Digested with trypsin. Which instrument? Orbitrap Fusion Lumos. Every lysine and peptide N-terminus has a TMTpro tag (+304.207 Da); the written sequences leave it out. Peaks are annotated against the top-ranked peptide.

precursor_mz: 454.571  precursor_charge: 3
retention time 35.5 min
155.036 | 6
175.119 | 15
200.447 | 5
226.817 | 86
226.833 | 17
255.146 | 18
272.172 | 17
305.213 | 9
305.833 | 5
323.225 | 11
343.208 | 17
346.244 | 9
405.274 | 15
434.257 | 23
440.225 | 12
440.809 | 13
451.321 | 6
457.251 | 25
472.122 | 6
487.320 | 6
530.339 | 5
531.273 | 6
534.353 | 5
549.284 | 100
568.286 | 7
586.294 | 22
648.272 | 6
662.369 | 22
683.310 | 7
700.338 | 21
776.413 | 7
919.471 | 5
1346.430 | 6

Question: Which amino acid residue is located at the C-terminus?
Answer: Arginine, symbol R.

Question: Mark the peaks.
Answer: y1 +R (175.119) | y2 +P (272.172) | y3 +A (343.208) | y4 +N (457.251) | y5 +E (586.294) | y6 +N (700.338) | b1 +E (434.257) | b2 +D (549.284) | b3 +L (662.369) | b4 +N (776.413) | y2-NH3 (255.146) | y4-NH3 (440.225) | y5-H2O (568.286) | y6-NH3 (683.310) | b2-H2O (531.273) | whole tag (305.213)

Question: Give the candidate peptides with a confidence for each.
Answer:
1. EDLNENAPR	0.99